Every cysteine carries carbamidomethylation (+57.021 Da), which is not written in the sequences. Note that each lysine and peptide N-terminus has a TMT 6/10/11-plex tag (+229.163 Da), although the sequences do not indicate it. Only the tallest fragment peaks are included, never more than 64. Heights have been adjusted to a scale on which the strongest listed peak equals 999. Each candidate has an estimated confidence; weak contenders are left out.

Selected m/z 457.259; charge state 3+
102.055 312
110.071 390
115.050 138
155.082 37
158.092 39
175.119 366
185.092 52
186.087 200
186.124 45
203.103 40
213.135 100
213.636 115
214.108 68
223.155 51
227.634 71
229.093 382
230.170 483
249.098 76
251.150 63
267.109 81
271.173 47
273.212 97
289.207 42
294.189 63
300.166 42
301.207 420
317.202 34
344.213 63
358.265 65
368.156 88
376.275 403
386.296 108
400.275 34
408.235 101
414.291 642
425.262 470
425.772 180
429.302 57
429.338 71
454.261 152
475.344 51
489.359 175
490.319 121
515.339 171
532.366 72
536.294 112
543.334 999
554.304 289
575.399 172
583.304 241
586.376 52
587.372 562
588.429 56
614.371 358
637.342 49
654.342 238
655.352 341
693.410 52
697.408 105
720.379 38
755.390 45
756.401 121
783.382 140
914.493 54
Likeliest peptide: ALEATTEHIR
Estimated confidence: 0.99
PTMs: only the fixed ones; Molecular formula: C56[13C]4H101N16[15N]O19; Intensity explained: 61%; Bonds covered: 8 of 9; From protein: Talin-1 (TLN1, Q9Y490); Protein positions: 2145-2154
Peak identities:
102.06: imm E
110.07: imm H
158.09: y1-NH3
175.12: y1
185.09: TT-H2O internal
203.10: TT internal
213.14: y3^2+
223.16: HI-CO internal
230.17: intact tag
249.10: EH-H2O internal
251.15: HI internal
267.11: EH internal
271.17: y2-NH3
273.21: a1
301.21: b1
368.16: TEH internal
386.30: a2
408.24: y3-NH3
414.29: b2
425.26: y3
515.34: a3
536.29: y4-H2O
543.33: b3
554.30: y4
586.38: a4
614.37: b4
637.34: y5-H2O
655.35: y5
697.41: b5-H2O
756.40: y6

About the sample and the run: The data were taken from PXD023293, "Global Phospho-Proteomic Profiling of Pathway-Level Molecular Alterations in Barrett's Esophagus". The origin of the sample is Homo sapiens. Sample details: material: esophageal biopsy; multiplexed: Barrett's esophagus, paired adjacent normal and non-Barrett's control biopsies. Cleaved with trypsin. The instrument in this experiment was Q Exactive HF-X. Where isotope peaks gave a fragment's charge, it was converted to its singly charged m/z.